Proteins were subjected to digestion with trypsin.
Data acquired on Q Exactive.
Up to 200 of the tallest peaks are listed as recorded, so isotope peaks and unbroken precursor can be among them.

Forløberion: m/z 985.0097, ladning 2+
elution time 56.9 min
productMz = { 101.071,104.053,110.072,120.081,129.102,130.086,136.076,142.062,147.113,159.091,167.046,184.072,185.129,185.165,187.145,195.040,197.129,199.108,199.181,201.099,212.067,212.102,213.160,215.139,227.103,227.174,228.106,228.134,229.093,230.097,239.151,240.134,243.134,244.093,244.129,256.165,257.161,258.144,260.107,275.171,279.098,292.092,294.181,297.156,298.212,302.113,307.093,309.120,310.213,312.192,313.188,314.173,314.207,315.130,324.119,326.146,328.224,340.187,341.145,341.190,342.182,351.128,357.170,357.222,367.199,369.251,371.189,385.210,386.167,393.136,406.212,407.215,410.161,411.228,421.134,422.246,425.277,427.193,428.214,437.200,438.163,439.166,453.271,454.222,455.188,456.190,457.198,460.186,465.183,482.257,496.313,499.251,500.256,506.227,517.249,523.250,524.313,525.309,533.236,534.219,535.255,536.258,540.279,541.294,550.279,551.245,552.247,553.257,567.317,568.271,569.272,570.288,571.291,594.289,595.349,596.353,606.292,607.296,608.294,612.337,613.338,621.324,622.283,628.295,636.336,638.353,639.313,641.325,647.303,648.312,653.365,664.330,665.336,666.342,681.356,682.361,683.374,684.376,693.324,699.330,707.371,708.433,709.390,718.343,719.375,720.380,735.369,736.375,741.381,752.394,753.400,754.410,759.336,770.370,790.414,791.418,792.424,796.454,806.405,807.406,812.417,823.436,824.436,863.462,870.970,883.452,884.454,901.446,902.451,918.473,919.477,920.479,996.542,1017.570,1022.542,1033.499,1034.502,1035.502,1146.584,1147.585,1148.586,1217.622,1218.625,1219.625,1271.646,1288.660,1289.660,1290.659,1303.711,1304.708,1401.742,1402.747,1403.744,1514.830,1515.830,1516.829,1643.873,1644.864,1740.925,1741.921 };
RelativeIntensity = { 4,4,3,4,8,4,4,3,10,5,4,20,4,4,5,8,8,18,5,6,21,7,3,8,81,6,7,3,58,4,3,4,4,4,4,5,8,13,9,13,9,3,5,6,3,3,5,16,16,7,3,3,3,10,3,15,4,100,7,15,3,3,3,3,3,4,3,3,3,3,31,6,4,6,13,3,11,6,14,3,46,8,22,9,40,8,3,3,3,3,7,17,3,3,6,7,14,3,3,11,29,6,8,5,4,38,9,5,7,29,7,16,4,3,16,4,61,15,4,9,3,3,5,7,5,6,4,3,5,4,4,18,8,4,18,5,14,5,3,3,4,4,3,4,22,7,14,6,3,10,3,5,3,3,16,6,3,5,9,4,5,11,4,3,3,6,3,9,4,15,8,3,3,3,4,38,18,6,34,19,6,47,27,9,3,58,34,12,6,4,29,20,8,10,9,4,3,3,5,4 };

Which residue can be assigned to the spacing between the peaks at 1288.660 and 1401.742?
Observed difference: 113.082. Matching residue: leucine or isoleucine (L/I). Residue mass: 113.084.

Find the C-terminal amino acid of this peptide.
Lysine, symbol K.

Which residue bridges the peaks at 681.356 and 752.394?
The difference is 71.038, which corresponds to alanine (A), residue mass 71.037.

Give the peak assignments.
| m/z | ion |
|---|---|
| 340.187 | internal PEL |
| 227.103 | internal PE |
| 606.292 | y(5) |
| 1288.660 | y(12) |
| 229.093 | b(2) |
| 1217.622 | y(11) |
| 438.163 | b(4)-NH3 |
| 455.188 | b(4) |
| 551.245 | b(5)-NH3 |
| 1033.499 | y(9) |
| 1289.660 | y(12) isotope |
| 1146.584 | y(10) |
| 406.212 | y(3) |
| 1401.742 | y(13) |
| 535.255 | y(4) |
| 568.271 | b(5) |
| 1218.625 | y(11) isotope |
| 453.271 | internal PELL |
| 719.375 | y(6) |
| 212.067 | b(2)-NH3 |
| 1402.747 | y(13) isotope |
| 1147.585 | y(10) isotope |
| 1034.502 | y(9) isotope |
| 681.356 | b(6) |
| 199.108 | internal PE-CO |
| 664.330 | b(6)-NH3 |
| 309.120 | b(3)-NH3 |
| 595.349 | internal PELLAA |
| 790.414 | y(7) |
| 326.146 | b(3) |
| 607.296 | y(5) isotope |
| 918.473 | y(8) |
| 341.190 | internal PEL isotope |
| 735.369 | b(7)-NH3 |
| 428.214 | internal AIDQ |
| 275.171 | y(2) |
| 258.144 | y(2)-NH3 |
| 1290.659 | y(12) 2nd isotope |
| 823.436 | b(8) |
| 315.130 | internal DQA |
| 752.394 | b(7) |
| 147.113 | y(1) |
| 1514.830 | y(14) |
| 901.446 | y(8)-NH3 |
| 552.247 | b(5)-NH3 isotope |
| 1219.625 | y(11) 2nd isotope |
| 260.107 | internal MQ |
| 806.405 | b(8)-NH3 |
| 1515.830 | y(14) isotope |
| 540.279 | a(5) |
| 919.477 | y(8) isotope |
| 257.161 | y(2)-H2O |
| 215.139 | internal EL-CO |
| 1403.744 | y(13) 2nd isotope |
| 456.190 | b(4) isotope |
| 439.166 | b(4)-NH3 isotope |
| 665.336 | b(6)-NH3 isotope |
| 129.102 | y(1)-H2O |
| 212.102 | internal NP |
| 569.272 | b(5) isotope |
| 720.380 | y(6) isotope |
| 341.145 | internal NPE |
| 228.106 | internal PE isotope |
| 227.174 | internal LL |
| 1148.586 | y(10) 2nd isotope |
| 517.249 | y(9)^2+ |
| 536.258 | y(4) isotope |
| 427.193 | a(4) |
| 736.375 | b(7)-NH3 isotope |
| 407.215 | y(3) isotope |
| 201.099 | a(2) |
| 791.418 | y(7) isotope |
| 1035.502 | y(9) 2nd isotope |
| 682.361 | b(6) isotope |
| 1740.925 | y(16) |
| 199.181 | internal LL-CO |
| 256.165 | internal LAA |
| 1741.921 | y(16) isotope |
| 824.436 | b(8) isotope |
| 608.294 | y(5) 2nd isotope |
| 596.353 | internal PELLAA isotope |
| 185.129 | internal LA |
| 130.086 | y(1)-NH3 |
| 244.093 | internal DQ |
| 902.451 | y(8)-NH3 isotope |
| 230.097 | b(2) isotope |
| 369.251 | internal LLAA |
| 807.406 | b(8)-NH3 isotope |
| 101.071 | immonium Q |
| 653.365 | a(6) |
| 104.053 | immonium M |
| 1516.829 | y(14) 2nd isotope |
| 243.134 | internal EL |
| 666.342 | b(6)-NH3 2nd isotope |
| 753.400 | b(7) isotope |
| 385.210 | internal AIAE |
| 313.188 | internal QAI |
| 920.479 | y(8) 2nd isotope |
| 460.186 | internal AEMQ |
| 298.212 | internal LLA |
| 314.173 | internal IAE |
| 1643.873 | y(15) |
| 1644.864 | y(15) isotope |
| 792.424 | y(7) 2nd isotope |
| 870.970 | y(16)^2+ |

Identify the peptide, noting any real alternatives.
NNPELLAAIDQAIAEMQK (very strong, 99%)